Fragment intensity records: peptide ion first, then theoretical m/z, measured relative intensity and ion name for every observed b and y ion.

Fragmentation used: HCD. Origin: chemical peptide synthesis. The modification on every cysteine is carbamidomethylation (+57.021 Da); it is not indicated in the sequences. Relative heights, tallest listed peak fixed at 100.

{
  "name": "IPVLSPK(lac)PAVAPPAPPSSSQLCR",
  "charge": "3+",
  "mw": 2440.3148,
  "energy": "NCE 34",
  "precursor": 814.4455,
  "peak_list": {"175.119": [76, "y1"], "211.144": [35, "b2"], "310.213": [34, "b3"], "404.252": [37, "b7 2+"], "423.297": [17, "b4"], "452.779": [50, "b8 2+"], "488.297": [67, "b9 2+"], "510.329": [40, "b5"], "807.497": [100, "b7"], "975.587": [80, "b9"], "1074.656": [42, "b10"], "1145.693": [86, "b11"]}
}

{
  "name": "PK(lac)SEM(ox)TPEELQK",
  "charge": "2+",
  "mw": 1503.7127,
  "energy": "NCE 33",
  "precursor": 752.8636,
  "peak_list": {"147.113": [33, "y1"], "275.171": [31, "y2"], "298.176": [100, "b2"], "381.671": [3, "b6 2+"], "385.208": [26, "b3"], "388.255": [28, "y3"], "494.718": [5, "b8 2+"], "496.242": [9, "y8 2+"], "514.251": [19, "b4"], "517.298": [27, "y4"], "559.240": [8, "b9 2+"], "646.341": [3, "y5"], "661.286": [17, "b5"], "704.337": [8, "y11 2+"], "743.393": [70, "y6"], "762.334": [25, "b6"], "844.441": [24, "y7"], "988.429": [16, "b8"], "991.477": [18, "y8"], "1117.472": [21, "b9"], "1120.519": [15, "y9"], "1207.551": [74, "y10"], "1230.556": [9, "b10"], "1358.614": [6, "b11"], "1407.667": [9, "y11"]}
}

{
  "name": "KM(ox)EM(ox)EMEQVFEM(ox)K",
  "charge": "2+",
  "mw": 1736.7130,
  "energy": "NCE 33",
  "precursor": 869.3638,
  "peak_list": {"147.113": [45, "y1"], "276.138": [40, "b2"], "294.148": [100, "y2"], "405.180": [42, "b3"], "423.191": [35, "y3"], "535.204": [24, "b8 2+"], "570.259": [80, "y4"], "584.738": [14, "b9 2+"], "669.328": [23, "y5"], "681.258": [17, "b5"], "797.386": [10, "y6"], "812.299": [15, "b6"], "926.429": [17, "y7"], "1069.400": [35, "b8"], "1168.468": [30, "b9"], "1186.512": [13, "y9"], "1315.537": [15, "b10"]}
}